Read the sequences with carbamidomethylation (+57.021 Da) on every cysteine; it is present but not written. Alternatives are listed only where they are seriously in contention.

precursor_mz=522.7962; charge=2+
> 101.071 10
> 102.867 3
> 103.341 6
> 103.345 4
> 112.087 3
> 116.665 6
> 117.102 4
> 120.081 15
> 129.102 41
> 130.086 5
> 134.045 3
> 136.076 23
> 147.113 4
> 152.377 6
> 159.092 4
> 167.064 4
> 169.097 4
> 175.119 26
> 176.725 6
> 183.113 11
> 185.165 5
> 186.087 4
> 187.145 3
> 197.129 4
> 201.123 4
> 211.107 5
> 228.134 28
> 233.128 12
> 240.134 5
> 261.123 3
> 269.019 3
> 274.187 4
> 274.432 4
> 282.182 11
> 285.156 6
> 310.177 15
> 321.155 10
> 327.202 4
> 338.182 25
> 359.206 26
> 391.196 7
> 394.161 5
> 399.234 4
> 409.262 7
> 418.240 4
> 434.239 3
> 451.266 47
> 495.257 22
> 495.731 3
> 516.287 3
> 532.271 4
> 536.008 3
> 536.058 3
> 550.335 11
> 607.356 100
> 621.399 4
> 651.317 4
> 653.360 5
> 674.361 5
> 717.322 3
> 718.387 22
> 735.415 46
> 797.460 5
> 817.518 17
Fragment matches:
  175.119 y1 +R
  338.182 y2 +Y
  451.266 y3 +L
  550.335 y4 +V
  607.356 y5 +G
  735.415 y6 +Q
  211.107 b2 +(pyro)-QV
  310.177 b3 +V
  495.257 b5 +QG
  321.155 y2-NH3
  434.239 y3-NH3
  718.387 y6-NH3
  183.113 a2
  282.182 a3
  186.087 int(QG)
  228.134 int(VQ)
  285.156 int(VQG)
  327.202 int(VVQ)
  101.071 imm. Q
  112.087 imm. R-NH3
  136.076 imm. Y
Putative peptide: (pyro)-QVVQGVLYR [99%]
Calculated mass: 1043.5764 Da | Precursor error: +1.4 ppm | Share of listed intensity explained: 61% | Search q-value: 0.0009 | Protein match: Cystatin domain-containing protein (AWC38_SpisGene6626, A0A2B4SHT6) | Position in protein: 55-63 | Species: Stylophora pistillata | Precursor neutral mass: 1043.578 Da

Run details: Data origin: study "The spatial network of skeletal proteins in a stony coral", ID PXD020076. The analysed material came from Stylophora pistillata. Sample conditions: material: skeleton (cleaned skeletal powder); treatment: BS3 cross-linking; extract: EDTA-soluble skeletal organic matrix. The protease here was trypsin. The experiment used Q Exactive HF as its mass spectrometer.